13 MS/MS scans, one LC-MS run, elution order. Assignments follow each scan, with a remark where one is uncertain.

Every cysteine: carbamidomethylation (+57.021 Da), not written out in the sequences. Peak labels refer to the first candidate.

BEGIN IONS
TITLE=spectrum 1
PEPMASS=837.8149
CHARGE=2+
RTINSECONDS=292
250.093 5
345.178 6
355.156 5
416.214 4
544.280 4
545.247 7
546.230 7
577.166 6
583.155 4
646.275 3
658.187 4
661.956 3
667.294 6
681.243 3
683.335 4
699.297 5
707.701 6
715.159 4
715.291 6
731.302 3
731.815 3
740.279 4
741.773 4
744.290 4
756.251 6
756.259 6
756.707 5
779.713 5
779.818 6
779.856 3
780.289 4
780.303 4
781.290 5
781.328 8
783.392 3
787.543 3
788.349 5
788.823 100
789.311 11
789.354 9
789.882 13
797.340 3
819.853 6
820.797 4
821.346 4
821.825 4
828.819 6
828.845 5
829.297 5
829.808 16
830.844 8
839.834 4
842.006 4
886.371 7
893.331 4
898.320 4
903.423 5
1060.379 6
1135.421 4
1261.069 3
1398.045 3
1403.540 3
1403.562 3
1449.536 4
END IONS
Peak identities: {"886.371": "y7", "780.303": "y13++", "1060.379": "b9", "345.178": "y3-H3PO4", "416.214": "y4-H3PO4", "903.423": "y8-H3PO4", "545.247": "y10-H3PO4++", "731.302": "y13-H3PO4++", "756.251": "b13-NH3++", "788.823": "prec-H3PO4++", "828.819": "prec-H2O++", "829.297": "prec-NH3++"}
ID: DEENGEDRDTAS(+79.97)EK
ID confidence: probable
Alternative assignments: DEENGEDRDT(+79.97)ASEK - outside chance
Same sequence; the site is what is uncertain.

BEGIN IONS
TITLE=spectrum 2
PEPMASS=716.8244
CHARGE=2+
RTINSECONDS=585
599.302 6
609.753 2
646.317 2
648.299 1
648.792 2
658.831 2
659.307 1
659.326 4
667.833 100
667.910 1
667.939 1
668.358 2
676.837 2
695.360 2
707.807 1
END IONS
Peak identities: {"667.833": "prec-H3PO4++", "707.807": "prec-H2O++"}
ID: SYIVM(+15.99)S(+79.97)PESPVK
ID confidence: outside chance
Alternative assignments: SYIVM(+15.99)SPES(+79.97)PVK - outside chance; SY(+79.97)IVM(+15.99)SPESPVK - outside chance
Same sequence; the site is what is uncertain.

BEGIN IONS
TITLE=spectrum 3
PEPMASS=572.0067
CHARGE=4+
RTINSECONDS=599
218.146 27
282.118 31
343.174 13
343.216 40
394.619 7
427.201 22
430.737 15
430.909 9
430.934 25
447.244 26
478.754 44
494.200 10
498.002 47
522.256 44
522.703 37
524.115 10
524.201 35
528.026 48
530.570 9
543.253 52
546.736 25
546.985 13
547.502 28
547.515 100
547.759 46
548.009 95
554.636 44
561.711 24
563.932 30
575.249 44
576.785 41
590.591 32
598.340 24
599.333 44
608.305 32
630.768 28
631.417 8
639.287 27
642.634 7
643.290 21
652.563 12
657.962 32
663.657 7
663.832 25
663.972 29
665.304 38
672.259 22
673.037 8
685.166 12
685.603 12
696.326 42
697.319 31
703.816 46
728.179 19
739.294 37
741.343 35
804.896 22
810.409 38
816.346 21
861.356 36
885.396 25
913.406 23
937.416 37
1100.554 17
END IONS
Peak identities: {"218.146": "y2 +AK", "598.340": "y6", "810.409": "y8 +PD", "741.343": "y14++", "861.356": "b8", "696.326": "y7-NH3", "663.832": "y13-H3PO4++", "703.816": "y13-H2O++", "547.515": "prec-H3PO4++++"}
ID: TPGRQS(+79.97)PGPGHRS(+79.97)PDSGHVAK
ID confidence: favoured
Alternative assignments: T(+79.97)PGRQSPGPGHRS(+79.97)PDSGHVAK - outside chance
Same sequence; the site is what is uncertain.

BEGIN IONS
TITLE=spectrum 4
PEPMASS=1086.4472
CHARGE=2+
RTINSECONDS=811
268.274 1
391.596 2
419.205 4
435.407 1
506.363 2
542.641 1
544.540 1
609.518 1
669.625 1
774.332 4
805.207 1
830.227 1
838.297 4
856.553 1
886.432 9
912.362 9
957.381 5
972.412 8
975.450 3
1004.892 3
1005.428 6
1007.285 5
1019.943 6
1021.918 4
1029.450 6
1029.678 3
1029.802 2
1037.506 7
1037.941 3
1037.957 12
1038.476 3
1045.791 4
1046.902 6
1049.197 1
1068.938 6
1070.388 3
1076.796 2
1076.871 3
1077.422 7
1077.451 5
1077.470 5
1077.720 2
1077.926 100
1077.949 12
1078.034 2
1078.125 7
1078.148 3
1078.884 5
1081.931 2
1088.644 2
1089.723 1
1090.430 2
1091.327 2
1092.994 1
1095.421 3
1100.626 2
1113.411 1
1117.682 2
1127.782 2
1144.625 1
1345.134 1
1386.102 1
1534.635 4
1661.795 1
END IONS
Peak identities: {"886.432": "y8", "774.332": "b7", "1070.388": "b9 +T(+79.97)D", "912.362": "b16++", "972.412": "b9-H3PO4", "1004.892": "b18-NH3++", "1077.422": "prec-H2O++", "1077.926": "prec-NH3++"}
ID: QRGSETDT(+79.97)DSEIHESASDK
ID confidence: outside chance
Alternative assignments: QRGS(+79.97)ETDTDSEIHESASDK - outside chance; QRGSETDTDSEIHES(+79.97)ASDK - outside chance; QRGSETDTDS(+79.97)EIHESASDK - outside chance
Same sequence; the site is what is uncertain.

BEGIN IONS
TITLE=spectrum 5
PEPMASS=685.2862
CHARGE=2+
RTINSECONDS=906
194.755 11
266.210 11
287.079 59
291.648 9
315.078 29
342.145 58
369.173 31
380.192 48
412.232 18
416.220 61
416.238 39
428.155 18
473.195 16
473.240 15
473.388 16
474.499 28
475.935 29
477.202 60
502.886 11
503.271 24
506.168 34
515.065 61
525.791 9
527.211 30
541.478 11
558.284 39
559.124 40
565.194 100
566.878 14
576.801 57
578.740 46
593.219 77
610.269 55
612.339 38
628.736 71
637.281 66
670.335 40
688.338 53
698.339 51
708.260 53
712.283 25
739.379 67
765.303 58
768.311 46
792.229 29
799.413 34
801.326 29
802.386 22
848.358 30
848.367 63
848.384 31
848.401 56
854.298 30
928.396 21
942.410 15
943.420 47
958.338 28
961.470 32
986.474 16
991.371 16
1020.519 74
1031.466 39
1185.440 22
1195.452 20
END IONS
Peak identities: {"412.232": "y3 +QHK", "612.339": "y5 +TV", "942.410": "y7 +Y(+79.97)S", "1185.440": "y8 +Y(+79.97)", "593.219": "y8++", "628.736": "y9++ +A", "428.155": "b3 +LAY(+79.97)", "958.338": "b7"}
ID: LAY(+79.97)Y(+79.97)STVQHK
ID confidence: probable
Alternative assignments: LAY(+79.97)YS(+79.97)TVQHK - outside chance
Same sequence; the site is what is uncertain.

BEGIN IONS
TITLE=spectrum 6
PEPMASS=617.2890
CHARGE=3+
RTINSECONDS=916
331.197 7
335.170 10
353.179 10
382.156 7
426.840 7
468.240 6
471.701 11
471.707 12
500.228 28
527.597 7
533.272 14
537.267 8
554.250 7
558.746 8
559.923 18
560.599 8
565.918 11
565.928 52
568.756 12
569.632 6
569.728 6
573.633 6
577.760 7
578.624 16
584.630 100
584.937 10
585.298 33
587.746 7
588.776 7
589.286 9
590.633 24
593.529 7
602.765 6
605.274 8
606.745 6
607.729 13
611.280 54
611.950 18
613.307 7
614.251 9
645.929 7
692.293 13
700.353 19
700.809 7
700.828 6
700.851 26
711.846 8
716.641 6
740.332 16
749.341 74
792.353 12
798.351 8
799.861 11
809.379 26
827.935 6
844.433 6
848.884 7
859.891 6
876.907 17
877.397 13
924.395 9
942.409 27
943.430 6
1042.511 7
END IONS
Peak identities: {"331.197": "y3 +PSK", "798.351": "y7", "942.409": "y9 +GS", "471.707": "y9++", "700.809": "y14++", "749.341": "y15++ +P", "799.861": "y16++ +T", "565.928": "y17+++ +P", "876.907": "y18++ +G", "584.937": "y18+++", "353.179": "b4", "537.267": "b6 +PS", "809.379": "b9 +GTN", "844.433": "y9-H3PO4", "924.395": "y9-H2O", "692.293": "y14-NH3++", "700.353": "y15-H3PO4++", "740.332": "y15-H2O++", "335.170": "b4-H2O", "792.353": "b9-NH3", "584.630": "prec-H3PO4+++", "611.280": "prec-H2O+++", "700.851": "y15-H3PO4++ M+1"}
ID: PGPTPSGTNVGSSGRS(+79.97)PSK
ID confidence: favoured
Alternative assignments: PGPTPSGTNVGSS(+79.97)GRSPSK - outside chance; PGPTPSGTNVGSSGRSPS(+79.97)K - outside chance
Same sequence; the site is what is uncertain.

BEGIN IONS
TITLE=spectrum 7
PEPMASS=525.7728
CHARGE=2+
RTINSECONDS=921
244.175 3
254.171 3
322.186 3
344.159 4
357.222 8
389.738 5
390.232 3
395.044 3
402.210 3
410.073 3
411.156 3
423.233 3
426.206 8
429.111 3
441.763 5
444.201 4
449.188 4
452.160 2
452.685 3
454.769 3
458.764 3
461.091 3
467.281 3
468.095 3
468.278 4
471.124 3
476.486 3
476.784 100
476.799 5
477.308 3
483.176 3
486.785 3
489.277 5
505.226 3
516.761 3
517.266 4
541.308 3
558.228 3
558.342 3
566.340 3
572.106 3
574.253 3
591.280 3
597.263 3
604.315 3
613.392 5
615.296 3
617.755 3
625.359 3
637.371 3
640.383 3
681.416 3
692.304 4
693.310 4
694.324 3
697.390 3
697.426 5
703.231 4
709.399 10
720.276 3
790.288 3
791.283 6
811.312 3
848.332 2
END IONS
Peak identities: {"411.156": "y3 +S(+79.97)PK", "597.263": "y5 +SV", "694.324": "y6 +P", "357.222": "b3 +TVR", "541.308": "b5 +PS", "640.383": "b6 +V", "709.399": "b7-H3PO4", "444.201": "b8-NH3++", "476.784": "prec-H3PO4++", "516.761": "prec-H2O++", "517.266": "prec-NH3++"}
ID: TVRPSVS(+79.97)PK
ID confidence: secure
Alternative assignments: -

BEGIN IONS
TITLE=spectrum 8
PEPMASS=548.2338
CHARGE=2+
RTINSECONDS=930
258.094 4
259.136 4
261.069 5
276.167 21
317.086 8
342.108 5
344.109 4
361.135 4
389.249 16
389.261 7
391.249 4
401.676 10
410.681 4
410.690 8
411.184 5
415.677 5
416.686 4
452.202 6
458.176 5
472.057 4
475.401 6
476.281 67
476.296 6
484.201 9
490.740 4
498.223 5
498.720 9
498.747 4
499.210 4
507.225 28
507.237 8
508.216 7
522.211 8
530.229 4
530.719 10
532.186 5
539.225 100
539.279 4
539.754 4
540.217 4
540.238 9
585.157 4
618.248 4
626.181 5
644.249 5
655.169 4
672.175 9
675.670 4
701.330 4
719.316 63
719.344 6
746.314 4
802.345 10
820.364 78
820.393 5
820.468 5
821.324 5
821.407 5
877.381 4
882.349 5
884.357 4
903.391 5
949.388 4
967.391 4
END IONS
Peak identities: {"276.167": "y2 +TR", "389.249": "y3 +L", "476.281": "y4 +S", "719.316": "y5 +Y(+79.97)", "820.364": "y6 +T", "410.681": "y6++", "967.391": "y7 +M(+15.99)", "484.201": "y7++", "259.136": "y2-NH3", "802.345": "y6-H2O", "401.676": "y6-H2O++", "903.391": "y7-CH4SO", "949.388": "y7-H2O", "452.202": "y7-CH4SO++", "258.094": "b2-H2O", "539.225": "prec-H2O++"}
ID: QM(+15.99)TY(+79.97)SLTR
ID confidence: secure
Alternative assignments: -

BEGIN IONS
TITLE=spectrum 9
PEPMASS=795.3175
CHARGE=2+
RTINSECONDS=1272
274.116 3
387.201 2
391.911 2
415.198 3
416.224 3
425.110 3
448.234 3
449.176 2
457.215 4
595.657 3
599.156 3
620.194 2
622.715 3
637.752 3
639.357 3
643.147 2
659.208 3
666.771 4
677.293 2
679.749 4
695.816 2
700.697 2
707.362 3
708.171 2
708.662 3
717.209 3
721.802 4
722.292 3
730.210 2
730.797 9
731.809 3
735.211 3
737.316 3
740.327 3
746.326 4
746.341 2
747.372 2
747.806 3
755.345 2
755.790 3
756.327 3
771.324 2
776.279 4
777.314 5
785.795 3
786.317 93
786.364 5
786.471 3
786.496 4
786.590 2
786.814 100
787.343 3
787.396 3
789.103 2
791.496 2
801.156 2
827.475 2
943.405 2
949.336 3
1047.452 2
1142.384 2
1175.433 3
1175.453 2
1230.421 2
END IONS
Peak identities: {"448.234": "y3 +SWR", "949.336": "y6 +EY(+79.97)E", "1175.433": "y8 +PE", "730.797": "y10++ +ER", "415.198": "b3 +EER", "1142.384": "b8", "721.802": "y10-H2O++", "722.292": "y10-NH3++", "387.201": "a3", "746.326": "prec-H3PO4++", "786.317": "prec-H2O++", "786.814": "prec-NH3++", "274.116": "internal-SW"}
ID: EERPEEY(+79.97)ESWR
ID confidence: probable
Alternative assignments: -

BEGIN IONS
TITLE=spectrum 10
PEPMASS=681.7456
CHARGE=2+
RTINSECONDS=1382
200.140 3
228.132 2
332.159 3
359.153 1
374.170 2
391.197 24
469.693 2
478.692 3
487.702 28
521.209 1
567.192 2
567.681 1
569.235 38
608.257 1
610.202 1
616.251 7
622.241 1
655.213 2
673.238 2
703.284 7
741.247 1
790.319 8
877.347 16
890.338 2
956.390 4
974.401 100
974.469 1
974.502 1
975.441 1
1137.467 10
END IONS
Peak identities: {"622.241": "y4", "890.338": "y6 +HM", "567.192": "y7++ +Y(+79.97)", "610.202": "b4", "741.247": "b5 +M", "673.238": "prec-NH3++"}
ID: TQY(+79.97)HMGY(+79.97)FR
ID confidence: probable
Alternative assignments: -

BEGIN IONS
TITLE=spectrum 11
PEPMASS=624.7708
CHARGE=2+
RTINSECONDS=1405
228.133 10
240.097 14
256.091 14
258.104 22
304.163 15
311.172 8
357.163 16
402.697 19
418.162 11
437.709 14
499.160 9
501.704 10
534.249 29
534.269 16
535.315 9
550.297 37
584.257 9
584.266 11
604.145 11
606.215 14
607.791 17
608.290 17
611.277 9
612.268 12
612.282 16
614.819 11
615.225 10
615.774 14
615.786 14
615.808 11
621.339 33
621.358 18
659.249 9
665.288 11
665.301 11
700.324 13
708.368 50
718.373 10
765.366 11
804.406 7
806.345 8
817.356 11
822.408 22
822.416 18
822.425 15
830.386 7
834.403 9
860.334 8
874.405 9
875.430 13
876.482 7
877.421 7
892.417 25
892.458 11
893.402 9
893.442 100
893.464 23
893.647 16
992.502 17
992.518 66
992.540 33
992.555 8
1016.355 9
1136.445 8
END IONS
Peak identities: {"304.163": "y2 +ER", "534.249": "y4 +ET", "665.288": "y5 +M", "892.417": "y7 +QV", "584.257": "b4", "874.405": "y7-H2O", "437.709": "y7-H2O++", "615.774": "prec-H2O++"}
ID: LY(+79.97)QVMETER
ID confidence: probable
Alternative assignments: -
Looks chimeric with: EQVANSAFVER, charge 2, m/z 625.31; its peaks: y4 550.297, y5 621.339, b7 700.324, y6 708.368, y7 822.408, y8 893.442, y9 992.518

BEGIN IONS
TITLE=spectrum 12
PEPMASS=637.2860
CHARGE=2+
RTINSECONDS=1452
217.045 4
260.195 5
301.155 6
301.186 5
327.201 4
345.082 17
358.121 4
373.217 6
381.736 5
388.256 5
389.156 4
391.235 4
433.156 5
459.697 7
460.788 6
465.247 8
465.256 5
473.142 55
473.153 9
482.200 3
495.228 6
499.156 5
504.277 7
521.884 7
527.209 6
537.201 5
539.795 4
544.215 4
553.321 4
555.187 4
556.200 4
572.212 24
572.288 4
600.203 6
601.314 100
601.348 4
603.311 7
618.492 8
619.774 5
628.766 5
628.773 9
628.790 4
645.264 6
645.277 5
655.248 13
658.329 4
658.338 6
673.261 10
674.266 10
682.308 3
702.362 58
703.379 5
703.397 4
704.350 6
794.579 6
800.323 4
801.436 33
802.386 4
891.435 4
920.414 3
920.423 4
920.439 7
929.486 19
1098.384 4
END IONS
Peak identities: {"373.217": "y3 +TPR", "601.314": "y5 +PM", "301.155": "y5++", "702.362": "y6 +T", "801.436": "y7 +V", "929.486": "y8 +Q", "465.247": "y8++", "345.082": "b2 +TY(+79.97)", "473.142": "b3 +Q", "572.212": "b4 +V", "673.261": "b5 +T", "555.187": "b4-NH3", "655.248": "b5-H2O", "544.215": "a4", "645.264": "a5", "628.773": "prec-NH3++"}
ID: TY(+79.97)QVTPMTPR
ID confidence: secure
Alternative assignments: -

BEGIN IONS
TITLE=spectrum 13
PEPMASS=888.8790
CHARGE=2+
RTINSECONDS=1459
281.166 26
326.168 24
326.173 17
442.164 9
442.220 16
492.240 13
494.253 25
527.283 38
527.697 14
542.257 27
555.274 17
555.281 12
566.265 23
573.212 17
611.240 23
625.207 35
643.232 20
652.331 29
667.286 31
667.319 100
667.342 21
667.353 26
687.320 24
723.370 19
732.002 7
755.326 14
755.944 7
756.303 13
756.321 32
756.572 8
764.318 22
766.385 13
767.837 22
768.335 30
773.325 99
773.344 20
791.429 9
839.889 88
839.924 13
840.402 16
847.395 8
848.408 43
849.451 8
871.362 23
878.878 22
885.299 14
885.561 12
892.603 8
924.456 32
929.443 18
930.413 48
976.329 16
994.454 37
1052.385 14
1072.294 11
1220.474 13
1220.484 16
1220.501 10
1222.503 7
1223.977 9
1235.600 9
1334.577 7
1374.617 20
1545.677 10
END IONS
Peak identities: {"667.319": "y5", "766.385": "y6 +V", "924.456": "y8 +GT", "667.286": "y11++ +ES(+79.97)L", "767.837": "y13++ +NS", "573.212": "b5", "1235.600": "y11-H3PO4", "755.326": "b7-H3PO4", "839.889": "prec-H3PO4++", "326.173": "internal-VPE", "768.335": "y13++ M+1"}
ID: (+42.01)-AENSES(+79.97)LGTVPEHER
ID confidence: favoured
Alternative assignments: (+42.01)-AENSESLGT(+79.97)VPEHER - outside chance
Same sequence; the site is what is uncertain.

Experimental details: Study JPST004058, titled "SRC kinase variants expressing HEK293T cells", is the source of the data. Species of origin: Homo sapiens. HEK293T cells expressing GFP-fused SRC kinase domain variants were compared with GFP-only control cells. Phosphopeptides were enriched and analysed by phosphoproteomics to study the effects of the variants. Sample conditions: strain: HEK293T; material: cell lysate; extract: TiO2 phosphopeptide enrichment. Proteolysis was carried out with trypsin.